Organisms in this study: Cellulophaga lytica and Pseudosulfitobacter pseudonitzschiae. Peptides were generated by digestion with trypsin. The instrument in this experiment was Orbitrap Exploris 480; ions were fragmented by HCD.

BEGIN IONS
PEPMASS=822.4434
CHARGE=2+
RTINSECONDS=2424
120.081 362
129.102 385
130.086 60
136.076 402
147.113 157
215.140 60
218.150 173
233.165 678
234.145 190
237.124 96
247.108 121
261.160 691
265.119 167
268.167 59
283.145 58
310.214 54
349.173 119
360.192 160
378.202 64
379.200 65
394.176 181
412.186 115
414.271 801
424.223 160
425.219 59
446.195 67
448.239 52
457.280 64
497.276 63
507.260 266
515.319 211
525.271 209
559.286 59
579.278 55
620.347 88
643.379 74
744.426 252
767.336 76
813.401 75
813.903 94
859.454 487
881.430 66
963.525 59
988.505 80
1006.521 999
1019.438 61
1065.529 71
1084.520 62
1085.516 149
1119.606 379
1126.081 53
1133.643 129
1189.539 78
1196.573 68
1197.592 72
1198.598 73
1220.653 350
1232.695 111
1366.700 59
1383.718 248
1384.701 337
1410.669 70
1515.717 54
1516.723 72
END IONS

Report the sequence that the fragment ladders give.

The neutral mass is 1642.872 Da for the 2+ precursor at m/z 822.4434.

y ladder (C-terminus first), start = water + proton (19.018):
y1 147.113: +128.095 = K
y2 218.150: +71.037 = A
y4 414.271: +196.121 = perhaps P + V (order unknown)
y5 515.319: +101.048 = T
y6 643.379: +128.060 = Q
y7 744.426: +101.047 = T
y8 859.454: +115.028 = D
y9 1006.521: +147.067 = F
y10 1119.606: +113.085 = L/I
y11 1220.653: +101.047 = T
y12 1383.718: +163.065 = Y
Difference between MH+ and the last y ion: 260.16 = perhaps F + L/I (order unknown)

We read the b series from the N-terminus, starting from a proton (1.007):
b2 261.160: +260.153 = perhaps F + L/I (order unknown)
b3 424.223: +163.063 = Y
b4 525.271: +101.048 = T

So far the sequence reads [260.153]YTLFDTQT[196.121]AK, with masses in place of the unread parts. Mass does not tell L from I, so L stands for either.

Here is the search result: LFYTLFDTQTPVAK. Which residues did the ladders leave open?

260.153 Da is LF, whose residues add up to 260.152.
196.121 Da is PV, whose residues add up to 196.121.
Peptide mass: 1642.861 Da (calculated).

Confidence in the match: very strong, 99%
Ion assignments:
- y1, 147.113
- y2, 218.150
- y4, 414.271
- y5, 515.319
- y6, 643.379
- y7, 744.426
- y8, 859.454
- y9, 1006.521
- y10, 1119.606
- y11, 1220.653
- y12, 1383.718
- b2, 261.160
- b3, 424.223
- b4, 525.271
- y1-H2O, 129.102
- y1-NH3, 130.086
- y9-H2O, 988.505
- y12-NH3, 1366.700
- b4-H2O, 507.260
- b5-H2O, 620.347
- a2, 233.165
- a4, 497.276
- int TL, 215.140
- int YT-CO, 237.124
- int YT-H2O, 247.108
- int YT, 265.119
- int PVA, 268.167
- int YTL-H2O, 360.192
- int YTL, 378.202
- int FYT-H2O, 394.176
- int FYT, 412.186
- immonium F, 120.081
- immonium Y, 136.076
Likely also present: KMGELGFLGMMVDSK, 2+, precursor 821.91. Ions: y2 234.145, y3 349.173, y4 448.239, y5 579.278, y10 1084.520